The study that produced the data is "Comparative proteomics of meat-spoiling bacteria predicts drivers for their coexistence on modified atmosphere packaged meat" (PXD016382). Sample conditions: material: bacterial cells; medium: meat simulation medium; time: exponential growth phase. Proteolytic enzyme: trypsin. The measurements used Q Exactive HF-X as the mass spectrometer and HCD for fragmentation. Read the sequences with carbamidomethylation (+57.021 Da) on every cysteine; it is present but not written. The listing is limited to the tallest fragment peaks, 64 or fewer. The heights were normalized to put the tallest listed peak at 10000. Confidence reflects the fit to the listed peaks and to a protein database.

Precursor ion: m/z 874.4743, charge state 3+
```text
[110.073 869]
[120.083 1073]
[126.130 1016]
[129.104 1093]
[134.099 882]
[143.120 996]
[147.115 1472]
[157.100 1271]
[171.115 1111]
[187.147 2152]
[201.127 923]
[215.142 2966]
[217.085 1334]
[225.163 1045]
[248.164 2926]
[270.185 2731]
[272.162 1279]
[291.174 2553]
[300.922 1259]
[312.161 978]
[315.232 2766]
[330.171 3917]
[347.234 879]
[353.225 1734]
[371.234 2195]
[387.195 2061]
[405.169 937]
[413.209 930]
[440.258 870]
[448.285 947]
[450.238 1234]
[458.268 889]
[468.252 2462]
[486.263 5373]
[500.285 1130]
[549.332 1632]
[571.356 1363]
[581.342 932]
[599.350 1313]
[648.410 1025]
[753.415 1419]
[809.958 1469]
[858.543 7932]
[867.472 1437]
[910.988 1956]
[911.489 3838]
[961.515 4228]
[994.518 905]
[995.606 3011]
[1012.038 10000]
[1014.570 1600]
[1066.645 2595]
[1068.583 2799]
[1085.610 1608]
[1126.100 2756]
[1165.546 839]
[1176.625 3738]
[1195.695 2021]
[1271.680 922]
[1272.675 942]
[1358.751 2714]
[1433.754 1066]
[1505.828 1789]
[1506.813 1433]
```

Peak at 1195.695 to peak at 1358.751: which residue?
Gap: 163.056 | Match: tyrosine (Y) | Residue mass: 163.063

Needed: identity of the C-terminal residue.
Lysine, K.

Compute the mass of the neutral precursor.
2620.401 Da. Working: subtract the proton mass 1.00728 from the m/z, then multiply by 3.

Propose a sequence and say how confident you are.
VGITDITTSDLFYEAHPIVTTVTK, confident

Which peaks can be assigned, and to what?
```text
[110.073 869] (immonium H)
[120.083 1073] (immonium F)
[126.130 1016] (unassigned)
[129.104 1093] (a2)
[134.099 882] (unassigned)
[143.120 996] (int GI-CO)
[147.115 1472] (y1)
[157.100 1271] (b2)
[171.115 1111] (int GI)
[187.147 2152] (int IT-CO)
[201.127 923] (int VT)
[215.142 2966] (int IT)
[217.085 1334] (int TD)
[225.163 1045] (unassigned)
[248.164 2926] (y2)
[270.185 2731] (b3)
[272.162 1279] (unassigned)
[291.174 2553] (unassigned)
[300.922 1259] (unassigned)
[312.161 978] (int ITD-H2O)
[315.232 2766] (unassigned)
[330.171 3917] (int ITD)
[347.234 879] (y3)
[353.225 1734] (b4-H2O)
[371.234 2195] (b4)
[387.195 2061] (int GITD)
[405.169 937] (int TTSD)
[413.209 930] (unassigned)
[440.258 870] (unassigned)
[448.285 947] (y4)
[450.238 1234] (unassigned)
[458.268 889] (a5)
[468.252 2462] (b5-H2O)
[486.263 5373] (b5)
[500.285 1130] (unassigned)
[549.332 1632] (y5)
[571.356 1363] (a6)
[581.342 932] (b6-H2O)
[599.350 1313] (b6)
[648.410 1025] (unassigned)
[753.415 1419] (y13^2+)
[809.958 1469] (y14^2+)
[858.543 7932] (y8)
[867.472 1437] (y15^2+)
[910.988 1956] (y16^2+)
[911.489 3838] (y16^2+ isotope)
[961.515 4228] (y17^2+)
[994.518 905] (unassigned)
[995.606 3011] (y9)
[1012.038 10000] (y18^2+)
[1014.570 1600] (unassigned)
[1066.645 2595] (y10)
[1068.583 2799] (y19^2+)
[1085.610 1608] (unassigned)
[1126.100 2756] (y20^2+)
[1165.546 839] (unassigned)
[1176.625 3738] (y21^2+)
[1195.695 2021] (y11)
[1271.680 922] (unassigned)
[1272.675 942] (unassigned)
[1358.751 2714] (y12)
[1433.754 1066] (unassigned)
[1505.828 1789] (y13)
[1506.813 1433] (unassigned)
```

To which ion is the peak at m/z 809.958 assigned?
Peak at m/z 809.958, assigned y14^2+: the last 14 residues (LFYEAHPIVTTVTK), charge 2+.

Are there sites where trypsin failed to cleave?
It has none.

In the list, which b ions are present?
b2, b3, b4, b5 and b6.